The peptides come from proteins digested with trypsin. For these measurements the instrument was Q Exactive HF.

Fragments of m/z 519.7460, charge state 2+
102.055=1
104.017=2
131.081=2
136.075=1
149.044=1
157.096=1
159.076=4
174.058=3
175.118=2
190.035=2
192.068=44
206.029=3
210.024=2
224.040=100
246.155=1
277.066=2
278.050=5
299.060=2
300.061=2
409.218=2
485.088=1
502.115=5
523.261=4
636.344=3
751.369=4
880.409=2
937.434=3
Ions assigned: [(175.118, "y1 +R"), (246.155, "y2 +A"), (409.218, "y3 +Y"), (523.261, "y4 +N"), (636.344, "y5 +L"), (751.369, "y6 +D"), (880.409, "y7 +E"), (937.434, "y8 +G"), (159.076, "b2 +TG"), (131.081, "a2"), (102.055, "imm(E)"), (136.075, "imm(Y)")]
Peptide call: TGEDLNYAR, fairly confident
Modified residues: none | Monoisotopic mass: 1037.4778 Da | Precursor error: -0.3 ppm | Share of listed intensity explained: 14% | Cleavages seen: 8 of 8 | Neutral mass: 1037.477 Da | Order not shown by the fragments: none